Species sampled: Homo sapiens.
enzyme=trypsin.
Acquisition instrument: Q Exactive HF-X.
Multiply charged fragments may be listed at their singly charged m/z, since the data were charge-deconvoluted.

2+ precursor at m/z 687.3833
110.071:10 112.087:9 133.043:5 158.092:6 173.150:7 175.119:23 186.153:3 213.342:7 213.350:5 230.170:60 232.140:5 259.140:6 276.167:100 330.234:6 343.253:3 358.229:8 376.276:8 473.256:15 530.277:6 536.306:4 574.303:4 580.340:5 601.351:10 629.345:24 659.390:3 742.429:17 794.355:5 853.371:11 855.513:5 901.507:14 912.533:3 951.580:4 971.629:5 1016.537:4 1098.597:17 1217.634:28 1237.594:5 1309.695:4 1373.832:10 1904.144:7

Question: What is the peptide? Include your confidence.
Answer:
#1 [TMT6plex]-QDGVILGADTR (prob. 99%)

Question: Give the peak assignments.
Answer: 112.087 imm. R-NH3, 158.092 y1-NH3+, 175.119 y1+, 230.170 intact tag, 259.140 y2-NH3+, 276.167 y2+, 330.234 a1+, 358.229 b1+, 473.256 b2+, 530.277 b3+, 601.351 a4+, 629.345 b4+, 742.429 b5+, 855.513 b6+, 901.507 y9+, 912.533 b7+, 1016.537 y10+, 1098.597 b9+

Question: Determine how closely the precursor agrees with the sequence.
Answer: The m/z should be 687.3829 in theory, so the error is +0.5 ppm.

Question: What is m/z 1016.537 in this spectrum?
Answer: The peak at m/z 1016.537 belongs to y10+, i.e. the last 10 residues (DGVILGADTR), charge 1+.

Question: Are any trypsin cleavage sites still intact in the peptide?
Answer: Missed cleavages: none.